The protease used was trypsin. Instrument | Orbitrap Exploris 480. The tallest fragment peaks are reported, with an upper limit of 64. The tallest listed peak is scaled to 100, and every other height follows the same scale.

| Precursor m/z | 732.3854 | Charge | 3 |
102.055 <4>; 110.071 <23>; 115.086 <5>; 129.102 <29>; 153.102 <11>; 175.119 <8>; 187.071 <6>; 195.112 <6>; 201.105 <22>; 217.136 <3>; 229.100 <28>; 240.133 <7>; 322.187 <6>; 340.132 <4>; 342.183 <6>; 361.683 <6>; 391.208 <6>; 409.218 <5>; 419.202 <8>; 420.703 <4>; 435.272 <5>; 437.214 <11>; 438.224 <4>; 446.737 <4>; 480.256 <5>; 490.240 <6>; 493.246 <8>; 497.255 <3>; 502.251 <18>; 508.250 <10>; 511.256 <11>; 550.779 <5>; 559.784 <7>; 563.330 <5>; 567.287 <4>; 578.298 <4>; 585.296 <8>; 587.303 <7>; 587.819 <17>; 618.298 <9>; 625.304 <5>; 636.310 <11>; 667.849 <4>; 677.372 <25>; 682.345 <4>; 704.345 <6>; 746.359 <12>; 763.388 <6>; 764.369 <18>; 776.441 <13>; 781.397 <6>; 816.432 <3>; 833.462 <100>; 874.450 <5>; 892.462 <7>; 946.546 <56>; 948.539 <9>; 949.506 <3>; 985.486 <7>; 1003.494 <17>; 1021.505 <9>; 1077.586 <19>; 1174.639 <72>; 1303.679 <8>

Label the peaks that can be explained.
  175.12 y1
  322.19 y2
  435.27 y3
  563.33 y4
  677.37 y5
  776.44 y6
  833.46 y7
  946.55 y8
  1077.59 y9
  1174.64 y10
  587.82 y10^2
  1303.68 y11
  187.07 b2
  437.21 b4
  508.25 b5
  636.31 b6
  764.37 b7
  892.46 b8
  446.74 b8^2
  1021.51 b9
  511.26 b9^2
  559.78 b10^2
  625.30 b11^2
  816.43 y7-NH3
  419.20 b4-H2O
  490.24 b5-H2O
  618.30 b6-H2O
  746.36 b7-H2O
  874.45 b8-H2O
  438.22 b8-NH3^2
  1003.49 b9-H2O
  502.25 b9-H2O^2
  550.78 b10-H2O^2
  102.06 a1
  409.22 a4
  480.26 a5
  201.11 internal PM-CO
  229.10 internal PM
  342.18 internal PMI
  110.07 imm H

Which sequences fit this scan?
EGIHAQQKEPMIGVNQLFR
Confidence in the match: 99%

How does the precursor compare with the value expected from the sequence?
The error is +1.2 ppm relative to the theoretical m/z of 732.3845.